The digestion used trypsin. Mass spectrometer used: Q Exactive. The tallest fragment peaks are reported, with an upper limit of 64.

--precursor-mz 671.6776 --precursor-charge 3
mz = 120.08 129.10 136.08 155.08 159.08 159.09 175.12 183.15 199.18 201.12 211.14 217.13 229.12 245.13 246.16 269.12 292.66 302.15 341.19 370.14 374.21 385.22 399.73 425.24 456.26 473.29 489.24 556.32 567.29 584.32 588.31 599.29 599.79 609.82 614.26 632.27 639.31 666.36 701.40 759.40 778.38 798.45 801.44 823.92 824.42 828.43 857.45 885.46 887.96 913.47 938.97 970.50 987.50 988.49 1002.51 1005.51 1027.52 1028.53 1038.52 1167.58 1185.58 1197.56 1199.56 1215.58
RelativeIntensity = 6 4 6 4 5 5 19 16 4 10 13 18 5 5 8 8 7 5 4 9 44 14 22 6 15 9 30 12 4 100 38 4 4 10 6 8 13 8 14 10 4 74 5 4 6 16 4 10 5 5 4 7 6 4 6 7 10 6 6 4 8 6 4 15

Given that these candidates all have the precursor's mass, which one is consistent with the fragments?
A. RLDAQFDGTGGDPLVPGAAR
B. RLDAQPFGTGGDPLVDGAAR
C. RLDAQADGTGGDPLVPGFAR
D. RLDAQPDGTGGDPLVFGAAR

Answer: B, RLDAQPFGTGGDPLVDGAAR. b and y ions matched in the spectrum: 8 for A, 20 for B, 7 for C and 9 for D.

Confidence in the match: 0.99
Ion assignments: imm(F) = 120.08 | internal GT = 159.08 | y1 = 175.12 | internal PL-CO = 183.15 | internal LD-CO = 201.12 | internal PL = 211.14 | internal PF-CO = 217.13 | internal LD = 229.12 | internal PF = 245.13 | y2 = 246.16 | b5++ = 292.66 | internal PFG = 302.15 | b6++ = 341.19 | y4 = 374.21 | b3 = 385.22 | y8++ = 399.73 | internal DPLV = 425.24 | b4 = 456.26 | y5 = 489.24 | a5 = 556.32 | b5-NH3 = 567.29 | b5 = 584.32 | y6 = 588.31 | b12-H2O++ = 599.29 | b12-H2O++ isotope = 599.79 | y7 = 701.40 | y8 = 798.45 | b7 = 828.43 | a8 = 857.45 | b8 = 885.46 | y9 = 913.47 | y10 = 970.50 | y11 = 1027.52 | y11 isotope = 1028.53 | y13-H2O = 1167.58 | y13 = 1185.58 | b12-H2O = 1197.56 | b12 = 1215.58